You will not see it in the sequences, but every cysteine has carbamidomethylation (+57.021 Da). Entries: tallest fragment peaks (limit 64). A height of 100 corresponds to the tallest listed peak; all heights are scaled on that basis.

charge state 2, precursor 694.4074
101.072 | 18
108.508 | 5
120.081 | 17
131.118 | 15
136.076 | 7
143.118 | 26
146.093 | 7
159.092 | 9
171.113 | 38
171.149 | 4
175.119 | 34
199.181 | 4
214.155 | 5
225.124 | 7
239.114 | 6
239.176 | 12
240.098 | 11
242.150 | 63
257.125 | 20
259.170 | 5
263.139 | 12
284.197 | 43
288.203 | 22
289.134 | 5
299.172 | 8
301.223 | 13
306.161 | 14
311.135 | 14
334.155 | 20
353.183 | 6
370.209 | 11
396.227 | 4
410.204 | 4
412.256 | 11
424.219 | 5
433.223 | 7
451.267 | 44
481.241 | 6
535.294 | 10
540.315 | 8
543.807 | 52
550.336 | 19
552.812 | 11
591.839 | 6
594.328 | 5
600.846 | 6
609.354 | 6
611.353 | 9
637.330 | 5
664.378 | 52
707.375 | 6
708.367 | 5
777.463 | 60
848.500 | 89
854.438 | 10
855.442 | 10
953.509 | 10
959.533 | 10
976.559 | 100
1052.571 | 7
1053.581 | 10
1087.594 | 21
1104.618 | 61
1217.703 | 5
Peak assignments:
imm Q 101.072
imm Y 136.076
a2 143.118
b2 171.113
y1 175.119
int IQ-CO 214.155
int IQ 242.150
int QQ 257.125
int VY 263.139
b3 284.197
y2 288.203
int ALN 299.172
int IQQ 370.209
b4 412.256
y3 451.267
b5 540.315
y4 550.336
y9++ 552.812
b6-NH3 594.328
y10-NH3++ 600.846
y10++ 609.354
b6 611.353
y5 664.378
y6 777.463
y7 848.500
y8-NH3 959.533
y8 976.559
y9-NH3 1087.594
y9 1104.618
y10 1217.703
Proposed peptide: GLIQQALNVYLR [99%]
Mods: none
Chemical formula: C63H106N18O17
Intensity explained: 71%
Backbone bonds with an ion: 10 of 11
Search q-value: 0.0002
Protein match: 2-hydroxyacyl-CoA lyase 2 (WBGene00100945, A0A2A6C450)
Protein positions: 234-245
Organism: Pristionchus pacificus
Precursor neutral mass: 1386.800 Da

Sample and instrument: The study's record names Caenorhabditis briggsae and Pristionchus pacificus. Conditions of this sample: material: whole animals (gravid adults); genotype: wild type; treatment: IgG control (rabbit IgG); time: adult; extract: immunoprecipitation. Digestion was done with trypsin. Acquisition details: instrument Q Exactive Plus, fragmentation HCD.